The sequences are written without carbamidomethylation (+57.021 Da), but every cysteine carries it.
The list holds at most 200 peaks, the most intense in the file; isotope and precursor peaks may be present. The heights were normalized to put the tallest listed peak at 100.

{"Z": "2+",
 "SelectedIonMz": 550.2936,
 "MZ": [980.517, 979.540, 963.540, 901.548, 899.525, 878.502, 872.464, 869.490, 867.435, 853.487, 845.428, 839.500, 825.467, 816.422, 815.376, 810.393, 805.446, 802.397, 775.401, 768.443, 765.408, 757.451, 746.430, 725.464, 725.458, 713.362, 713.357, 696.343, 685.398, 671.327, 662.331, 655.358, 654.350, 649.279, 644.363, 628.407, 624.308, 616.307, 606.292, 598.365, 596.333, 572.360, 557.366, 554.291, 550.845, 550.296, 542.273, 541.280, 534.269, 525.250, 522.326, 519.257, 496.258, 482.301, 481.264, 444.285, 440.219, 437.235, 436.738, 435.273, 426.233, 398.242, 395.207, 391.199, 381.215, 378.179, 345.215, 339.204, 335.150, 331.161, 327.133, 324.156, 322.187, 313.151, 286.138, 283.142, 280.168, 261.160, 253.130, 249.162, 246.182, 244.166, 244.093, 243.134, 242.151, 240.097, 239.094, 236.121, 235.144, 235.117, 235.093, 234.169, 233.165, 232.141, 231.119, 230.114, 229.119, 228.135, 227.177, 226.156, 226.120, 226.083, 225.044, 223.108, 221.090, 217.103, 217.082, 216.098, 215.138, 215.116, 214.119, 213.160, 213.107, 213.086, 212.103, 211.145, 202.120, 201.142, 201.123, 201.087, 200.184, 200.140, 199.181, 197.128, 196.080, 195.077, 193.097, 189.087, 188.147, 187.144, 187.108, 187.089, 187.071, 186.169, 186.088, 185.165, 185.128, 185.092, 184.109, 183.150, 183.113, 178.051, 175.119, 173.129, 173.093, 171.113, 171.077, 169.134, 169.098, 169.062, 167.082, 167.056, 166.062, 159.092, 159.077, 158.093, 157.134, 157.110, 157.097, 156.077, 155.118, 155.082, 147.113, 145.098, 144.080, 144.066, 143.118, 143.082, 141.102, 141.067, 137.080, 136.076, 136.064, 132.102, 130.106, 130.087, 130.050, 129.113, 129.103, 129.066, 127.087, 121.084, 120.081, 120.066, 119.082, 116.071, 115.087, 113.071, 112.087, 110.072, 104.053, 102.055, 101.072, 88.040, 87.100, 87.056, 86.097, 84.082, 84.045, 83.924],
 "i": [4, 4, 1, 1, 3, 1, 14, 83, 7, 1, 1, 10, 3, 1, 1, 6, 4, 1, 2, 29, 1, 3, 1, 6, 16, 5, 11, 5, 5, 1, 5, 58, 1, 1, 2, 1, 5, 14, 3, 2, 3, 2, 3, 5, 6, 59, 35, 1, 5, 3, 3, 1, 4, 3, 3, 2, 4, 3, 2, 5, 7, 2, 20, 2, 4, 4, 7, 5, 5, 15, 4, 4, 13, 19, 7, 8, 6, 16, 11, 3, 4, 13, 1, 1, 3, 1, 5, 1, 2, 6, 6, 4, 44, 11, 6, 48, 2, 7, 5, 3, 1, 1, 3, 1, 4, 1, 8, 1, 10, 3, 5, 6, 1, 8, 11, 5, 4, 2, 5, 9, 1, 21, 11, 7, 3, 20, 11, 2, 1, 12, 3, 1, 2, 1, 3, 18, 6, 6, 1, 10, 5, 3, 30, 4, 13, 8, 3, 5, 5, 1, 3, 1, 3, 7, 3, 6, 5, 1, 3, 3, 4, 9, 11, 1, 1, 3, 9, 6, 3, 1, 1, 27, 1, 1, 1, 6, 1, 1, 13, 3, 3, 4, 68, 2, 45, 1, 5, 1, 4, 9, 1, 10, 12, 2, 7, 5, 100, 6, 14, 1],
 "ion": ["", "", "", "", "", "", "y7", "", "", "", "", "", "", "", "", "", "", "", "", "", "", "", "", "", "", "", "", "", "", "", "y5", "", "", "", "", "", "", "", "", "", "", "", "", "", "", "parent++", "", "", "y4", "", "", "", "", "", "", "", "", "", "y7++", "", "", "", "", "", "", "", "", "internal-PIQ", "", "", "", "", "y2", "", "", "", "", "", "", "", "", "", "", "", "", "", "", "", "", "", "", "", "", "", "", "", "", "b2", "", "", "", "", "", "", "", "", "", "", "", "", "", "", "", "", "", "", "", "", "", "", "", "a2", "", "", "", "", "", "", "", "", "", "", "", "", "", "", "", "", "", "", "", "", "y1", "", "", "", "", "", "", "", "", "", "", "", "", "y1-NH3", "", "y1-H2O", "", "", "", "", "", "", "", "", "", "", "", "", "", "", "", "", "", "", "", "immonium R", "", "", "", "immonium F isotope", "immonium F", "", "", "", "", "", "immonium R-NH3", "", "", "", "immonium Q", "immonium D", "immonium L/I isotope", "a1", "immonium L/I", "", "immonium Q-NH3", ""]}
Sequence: NIPIQPDFR
Confidence: 95%
Not ruled out: none
Molecular formula: C50H78N14O14
Calculated mass: 1098.5822 Da
Intensity explained: 25%
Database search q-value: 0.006
Protein's organism: Sordaria macrospora
Residues the ladder does not order: N1-I2, P3-I4, P6-D7

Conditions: The sample derives from Sordaria macrospora. Digested with trypsin. Measurements were performed with Q Exactive HF as the instrument. Where isotope peaks gave a fragment's charge, it was converted to its singly charged m/z.